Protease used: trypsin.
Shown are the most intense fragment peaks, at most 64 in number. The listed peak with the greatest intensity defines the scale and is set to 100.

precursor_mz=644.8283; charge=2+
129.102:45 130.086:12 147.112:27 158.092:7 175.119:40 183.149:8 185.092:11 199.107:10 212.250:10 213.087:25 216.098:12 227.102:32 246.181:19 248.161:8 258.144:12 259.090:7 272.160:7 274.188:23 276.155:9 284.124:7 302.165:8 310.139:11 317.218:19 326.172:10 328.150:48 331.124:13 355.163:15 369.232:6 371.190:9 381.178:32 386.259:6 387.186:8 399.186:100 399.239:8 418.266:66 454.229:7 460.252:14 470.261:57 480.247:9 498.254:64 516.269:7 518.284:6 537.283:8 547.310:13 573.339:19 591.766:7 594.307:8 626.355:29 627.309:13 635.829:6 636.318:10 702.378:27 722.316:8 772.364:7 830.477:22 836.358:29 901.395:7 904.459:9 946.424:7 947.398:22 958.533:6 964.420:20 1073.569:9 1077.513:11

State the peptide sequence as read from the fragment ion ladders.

Precursor record: m/z 644.8283 | charge 2+ | neutral mass 1287.642 Da.

y ions in order from the C-terminus, measured from water plus a proton (19.018):
y1 175.119: +156.101 = R
y2 274.188: +99.069 = V
y(n) 460.252: +186.064 = perhaps W, or A + D, or E + G (order unknown)
y(n) 573.339: +113.087 = L/I
y(n) 702.378: +129.039 = E
y(n) 830.477: +128.099 = K
y(n) 958.533: +128.056 = Q
y(n) 1073.569: +115.036 = D
The whole peptide (MH+) lies 215.08 above the last y ion, matching perhaps N + T, or Q + S (order unknown)

Beginning at a proton (1.007), read the b ions from the N-terminus:
b2 216.098: +215.091 = perhaps N + T, or Q + S (order unknown)
b3 331.124: +115.026 = D

From these steps alone: [gap 215.091]DQKEL[gap 186.064]VR. Mass does not tell L from I, so L stands for either.

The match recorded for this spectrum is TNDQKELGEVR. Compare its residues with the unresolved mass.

TN accounts for the 215.091 gap (calc. 215.091).
GE accounts for the 186.064 gap (calc. 186.064).
The peptide's calculated mass is 1287.642 Da.

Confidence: 99%
Peak labels:
158.092  y1-NH3
175.119  y1
216.098  b2
274.188  y2
331.124  b3
460.252  y4
537.283  y9++
573.339  y5
594.307  y10++
635.829  prec-H2O++
636.318  prec-NH3++
702.378  y6
830.477  y7
958.533  y8
1073.569  y9